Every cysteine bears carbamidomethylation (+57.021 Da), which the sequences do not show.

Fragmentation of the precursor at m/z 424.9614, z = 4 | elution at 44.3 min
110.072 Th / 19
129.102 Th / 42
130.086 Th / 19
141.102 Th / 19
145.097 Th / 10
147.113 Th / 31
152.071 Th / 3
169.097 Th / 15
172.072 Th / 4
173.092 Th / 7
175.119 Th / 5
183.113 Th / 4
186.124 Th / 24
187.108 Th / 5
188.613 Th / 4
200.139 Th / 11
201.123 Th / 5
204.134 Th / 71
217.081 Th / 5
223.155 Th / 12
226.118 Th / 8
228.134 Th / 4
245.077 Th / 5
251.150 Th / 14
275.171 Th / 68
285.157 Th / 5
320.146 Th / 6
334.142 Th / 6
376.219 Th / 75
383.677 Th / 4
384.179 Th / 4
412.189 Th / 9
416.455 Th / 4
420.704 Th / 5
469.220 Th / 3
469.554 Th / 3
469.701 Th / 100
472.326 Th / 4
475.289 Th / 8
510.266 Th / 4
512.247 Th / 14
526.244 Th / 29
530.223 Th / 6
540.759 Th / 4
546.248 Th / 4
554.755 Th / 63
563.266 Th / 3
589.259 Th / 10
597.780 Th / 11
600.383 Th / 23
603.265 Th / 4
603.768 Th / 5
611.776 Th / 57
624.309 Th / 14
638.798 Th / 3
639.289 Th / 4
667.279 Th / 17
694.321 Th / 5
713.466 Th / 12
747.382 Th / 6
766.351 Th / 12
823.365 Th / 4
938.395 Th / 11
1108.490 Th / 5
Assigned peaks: 110.072 (imm(H)), 129.102 (y1-H2O+), 130.086 (y1-NH3+), 145.097 (internal-TA-CO), 147.113 (y1+), 172.072 (internal-GN), 173.092 (internal-TA), 183.113 (internal-VT-H2O), 186.124 (y2-H2O+), 187.108 (y2-NH3+), 188.613 (y4++), 201.123 (internal-VT), 204.134 (y2+), 217.081 (a2+), 245.077 (b2+), 275.171 (y3+), 285.157 (internal-LGN), 334.142 (b5++), 376.219 (y4+), 383.677 (b6++), 412.189 (b7++), 420.704 (prec-NH3++++), 469.701 (b8++), 475.289 (y5+), 526.244 (b9++), 530.223 (b4+), 554.755 (b10++), 603.265 (b11-NH3++), 603.768 (b11-NH3++ M+1), 611.776 (b11++), 667.279 (b5+), 766.351 (b6+), 823.365 (b7+), 938.395 (b8+)
What it could be:
  DEERHVGDLGNVTAGK, probability 99%
Formula: C69H113N23O27
Theoretical neutral mass: 1695.8176 Da
Mass error: -0.7 ppm
Share of listed intensity explained: 76%
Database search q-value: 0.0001
Residues whose order the peaks leave open: D1-E2, E3-R4

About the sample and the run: The sample originates from Macaca mulatta. Experimental condition: material: cerebrospinal fluid. The digest was prepared with trypsin. Mass spectrometer Q Exactive, fragmentation HCD.